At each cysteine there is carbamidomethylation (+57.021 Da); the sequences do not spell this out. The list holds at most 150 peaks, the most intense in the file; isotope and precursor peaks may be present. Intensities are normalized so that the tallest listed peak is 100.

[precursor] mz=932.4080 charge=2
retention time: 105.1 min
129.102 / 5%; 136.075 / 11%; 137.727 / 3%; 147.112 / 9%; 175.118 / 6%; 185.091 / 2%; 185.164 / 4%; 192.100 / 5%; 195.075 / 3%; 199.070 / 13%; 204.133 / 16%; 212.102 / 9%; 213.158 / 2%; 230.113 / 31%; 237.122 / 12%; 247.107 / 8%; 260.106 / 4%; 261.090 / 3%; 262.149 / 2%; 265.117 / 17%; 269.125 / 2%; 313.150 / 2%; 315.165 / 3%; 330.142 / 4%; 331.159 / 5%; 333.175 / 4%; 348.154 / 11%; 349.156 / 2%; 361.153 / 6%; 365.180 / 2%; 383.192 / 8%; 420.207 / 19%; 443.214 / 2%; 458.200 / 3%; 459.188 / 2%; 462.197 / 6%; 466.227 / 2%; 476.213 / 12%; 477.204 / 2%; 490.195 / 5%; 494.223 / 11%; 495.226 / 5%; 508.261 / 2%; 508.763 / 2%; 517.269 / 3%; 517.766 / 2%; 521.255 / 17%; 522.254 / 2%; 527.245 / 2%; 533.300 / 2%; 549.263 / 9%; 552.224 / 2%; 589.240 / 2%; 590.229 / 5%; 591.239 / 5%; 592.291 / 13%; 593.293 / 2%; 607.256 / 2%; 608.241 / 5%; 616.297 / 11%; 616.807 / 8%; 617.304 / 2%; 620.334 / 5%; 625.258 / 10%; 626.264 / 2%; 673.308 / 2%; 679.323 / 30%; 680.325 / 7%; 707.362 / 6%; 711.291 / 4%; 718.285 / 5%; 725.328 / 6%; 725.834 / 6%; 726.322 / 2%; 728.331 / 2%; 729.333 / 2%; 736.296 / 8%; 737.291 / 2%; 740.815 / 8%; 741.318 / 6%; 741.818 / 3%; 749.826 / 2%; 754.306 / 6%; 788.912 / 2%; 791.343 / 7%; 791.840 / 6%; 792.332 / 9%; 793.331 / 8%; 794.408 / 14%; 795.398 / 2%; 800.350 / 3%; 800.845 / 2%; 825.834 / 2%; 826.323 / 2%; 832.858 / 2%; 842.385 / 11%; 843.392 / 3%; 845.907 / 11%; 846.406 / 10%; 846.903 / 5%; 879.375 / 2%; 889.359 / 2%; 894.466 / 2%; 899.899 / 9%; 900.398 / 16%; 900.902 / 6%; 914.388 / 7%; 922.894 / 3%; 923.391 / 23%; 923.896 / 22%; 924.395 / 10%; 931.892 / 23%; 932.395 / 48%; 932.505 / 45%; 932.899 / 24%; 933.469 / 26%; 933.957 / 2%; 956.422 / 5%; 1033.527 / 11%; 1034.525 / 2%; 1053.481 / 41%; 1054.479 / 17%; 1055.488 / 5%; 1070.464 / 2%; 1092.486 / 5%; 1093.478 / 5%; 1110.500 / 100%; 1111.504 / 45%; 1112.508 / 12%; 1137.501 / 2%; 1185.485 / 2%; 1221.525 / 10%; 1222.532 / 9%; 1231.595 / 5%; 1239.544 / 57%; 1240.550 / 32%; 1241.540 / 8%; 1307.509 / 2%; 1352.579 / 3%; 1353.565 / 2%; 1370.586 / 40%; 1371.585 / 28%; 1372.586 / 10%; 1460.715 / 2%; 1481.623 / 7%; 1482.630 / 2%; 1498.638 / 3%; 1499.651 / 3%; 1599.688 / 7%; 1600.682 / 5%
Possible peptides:
- YTTQMEGPNYSATSEGK	99%
Modified residues: none
Chemical formula: C78H118N20O31S
Cleavages seen: 15 of 16
Identified fragments: 1110.500 (y11) | 1239.544 (y12) | 1111.504 (y11 13C) | 1053.481 (y10) | 1370.586 (y13) | 1240.550 (y12 13C) | 230.113 (internal-TQ) | 679.323 (y7) | 1371.585 (y13 13C) | 923.391 (parent-H2O 2+) | 923.896 (parent-H2O 2+ 13C) | 420.207 (y4) | 521.255 (y5) | 1054.479 (y10 13C) | 265.117 (b2) | 204.133 (y2) | 592.291 (y6) | 237.122 (a2) | 476.213 (b4-H2O) | 1112.508 (y11 13C2) | 348.154 (b3-H2O) | 494.223 (b4) | 842.385 (y8) | 136.075 (imm Y) | 1221.525 (y12-H2O) | 625.258 (b5) | 1372.586 (y13 13C2) | 924.395 (parent-H2O 2+ 13C2) | 1222.532 (y12-H2O 13C) | 212.102 (internal-PN) | 147.112 (y1) | 736.296 (b6-H2O) | 740.815 (y14-H2O 2+) | 247.107 (b2-H2O) | 680.325 (y7 13C) | 1599.688 (y15) | 1481.623 (y14-NH3) | 791.343 (y15-H2O 2+) | 462.197 (internal-TTQM) | 754.306 (b6) | 361.153 (internal-TQM) | 791.840 (y15-H2O 2+ 13C) | 741.318 (y14-H2O 2+ 13C) | 1055.488 (y10 13C2) | 331.159 (internal-TTQ) | 129.102 (y1-H2O) | 1092.486 (y11-H2O) | 608.241 (b5-NH3) | 490.195 (internal-TQME) | 1600.682 (y15 13C) | 956.422 (y9) | 495.226 (b4 13C) | 333.175 (y3) | 260.106 (internal-QM) | 1352.579 (y13-H2O) | 843.392 (y8 13C) | 741.818 (y14-H2O 2+ 13C2) | 315.165 (y3-H2O) | 1499.651 (y14 13C) | 261.090 (internal-ME) | 800.350 (y15 2+) | 1498.638 (y14) | 626.264 (b5 13C) | 313.150 (internal-TTQ-H2O) | 466.227 (a4) | 1482.630 (y14-NH3 13C) | 527.245 (y10 2+) | 1353.565 (y13-NH3) | 800.845 (y15 2+ 13C) | 749.826 (y14 2+) | 1185.485 (b10) | 593.293 (y6 13C) | 522.254 (y5 13C) | 349.156 (b3-H2O 13C) | 607.256 (b5-H2O) | 269.125 (internal-GPN)

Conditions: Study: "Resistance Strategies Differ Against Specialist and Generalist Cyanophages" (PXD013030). Conditions of this sample: organism: Synechococcus; treatment: cyanophage infection. Enzyme used for proteolysis: trypsin. Acquisition details: instrument Q Exactive, fragmentation HCD.